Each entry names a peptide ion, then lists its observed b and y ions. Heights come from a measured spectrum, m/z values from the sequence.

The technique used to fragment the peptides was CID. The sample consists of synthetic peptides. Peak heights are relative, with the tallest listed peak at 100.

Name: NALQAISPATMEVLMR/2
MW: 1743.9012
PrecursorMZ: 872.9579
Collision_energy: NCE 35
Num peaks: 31
299.171 4 b3
306.159 1 y2
419.243 3 y3
427.230 3 b4
475.744 1 y8 2+
498.267 10 b5
518.312 2 y4
524.270 1 y9 2+
611.351 24 b6
624.328 1 y11 2+
647.354 3 y5
659.846 1 y12 2+
698.383 16 b7
723.876 7 y13 2+
778.395 4 y6
780.418 7 y14 2+
795.436 1 b8
879.443 2 y7
950.480 1 y8
967.521 1 b10
1047.533 65 y9
1098.561 1 b11
1134.565 100 y10
1227.604 2 b12
1247.649 24 y11
1318.686 18 y12
1326.672 4 b13
1439.756 2 b14
1446.744 8 y13
1559.828 1 y14
1570.797 2 b15

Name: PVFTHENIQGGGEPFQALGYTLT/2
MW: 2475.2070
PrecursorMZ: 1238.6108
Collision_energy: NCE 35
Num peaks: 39
344.197 1 b3
445.245 2 b4
497.261 2 y4
554.282 3 y5
582.303 2 b5
619.302 2 b12 2+
667.366 5 y6
711.346 5 b6
732.349 1 b14 2+
738.403 5 y7
825.389 10 b7
866.462 4 y8
869.913 4 b16 2+
905.431 13 b17 2+
938.473 33 b8
961.973 24 b18 2+
1013.530 2 y9
1016.492 4 y19 2+
1066.532 43 b9
1067.016 43 y20 2+
1072.016 58 b20 2+
1110.583 52 y10
1123.553 26 b10
1140.550 2 y21 2+
1180.575 35 b11
1296.647 4 y12
1353.668 5 y13
1366.639 100 b13
1410.690 24 y14
1463.691 2 b14
1538.749 14 y15
1610.760 15 b15
1651.833 3 y16
1738.818 19 b16
1765.875 1 y17
1809.855 15 b17
1894.918 2 y18
1922.940 18 b18
1979.961 3 b19

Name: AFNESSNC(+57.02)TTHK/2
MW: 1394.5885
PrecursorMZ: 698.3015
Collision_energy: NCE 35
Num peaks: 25
219.113 5 b2
284.172 8 y2
333.156 8 b3
380.674 1 y6 2+
385.219 11 y3
462.198 11 b4
467.706 8 y8 2+
486.267 15 y4
532.227 10 y9 2+
549.230 5 b5
589.249 100 y10 2+
625.249 6 b11 2+
636.262 5 b6
646.298 18 y5
662.783 29 y11 2+
750.305 3 b7
760.341 23 y6
847.373 58 y7
910.336 4 b8
934.405 92 y8
1011.384 1 b9
1063.447 29 y9
1112.431 3 b10
1177.490 26 y10
1249.490 16 b11

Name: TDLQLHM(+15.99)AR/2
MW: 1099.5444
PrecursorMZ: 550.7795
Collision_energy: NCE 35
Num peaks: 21
175.119 3 y1
217.082 4 b2
246.156 5 y2
265.629 1 y4 2+
322.171 2 y5 2+
330.166 10 b3
386.200 4 y6 2+
393.191 18 y3
428.205 1 b7 2+
442.742 100 y7 2+
458.225 11 b4
500.256 7 y8 2+
530.250 56 y4
571.309 10 b5
643.334 46 y5
708.367 14 b6
771.393 20 y6
855.403 6 b7
884.477 4 y7
926.440 5 b8
999.504 1 y8

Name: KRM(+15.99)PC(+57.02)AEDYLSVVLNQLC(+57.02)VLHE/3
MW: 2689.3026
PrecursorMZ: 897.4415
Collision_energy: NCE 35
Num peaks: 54
265.149 1 b4 2+
285.119 9 y2
285.203 9 b2
329.155 1 y5 2+
345.165 1 b5 2+
380.683 1 b6 2+
398.203 7 y3
432.239 1 b3
445.205 2 b7 2+
497.272 12 y4
502.718 10 b8 2+
529.292 1 b4
563.290 3 y9 2+
584.250 4 b9 2+
612.824 2 y10 2+
640.792 14 b10 2+
657.302 38 y5
662.358 2 y11 2+
684.308 14 b11 2+
689.322 2 b5
705.874 1 y12 2+
733.842 56 b12 2+
760.359 5 b6
762.416 4 y13 2+
770.387 39 y6
783.376 80 b13 2+
839.918 100 b14 2+
843.948 5 y14 2+
889.402 2 b7
898.445 1 y7
901.461 1 y15 2+
960.969 42 b16 2+
1001.501 3 y17 2+
1004.429 8 b8
1012.488 62 y8
1017.511 65 b17 2+
1081.516 1 y18 2+
1097.526 31 b18 2+
1125.572 44 y9
1147.061 25 b19 2+
1167.492 3 b9
1224.641 32 y10
1280.576 5 b10
1281.611 7 y21 2+
1323.709 6 y11
1367.608 1 b11
1410.741 7 y12
1466.677 2 b12
1523.825 1 y13
1565.745 1 b13
1678.829 1 b14
1686.888 1 y14
1792.872 1 b15
1801.915 1 y15

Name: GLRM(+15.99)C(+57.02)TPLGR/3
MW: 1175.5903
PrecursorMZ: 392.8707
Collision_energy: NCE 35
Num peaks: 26
164.111 1 b3 2+
171.113 1 b2
173.116 1 y3 2+
175.119 3 y1
221.642 18 y4 2+
232.140 4 y2
237.628 1 b4 2+
272.166 2 y5 2+
317.644 4 b5 2+
327.214 2 b3
345.224 9 y3
352.181 1 y6 2+
368.167 99 b6 2+
416.694 3 b7 2+
425.699 1 y7 2+
442.277 100 y4
473.236 5 b8 2+
474.249 3 b4
501.747 1 b9 2+
503.750 9 y8 2+
543.325 3 y5
560.292 1 y9 2+
634.280 1 b5
703.356 1 y6
735.328 6 b6
832.380 1 b7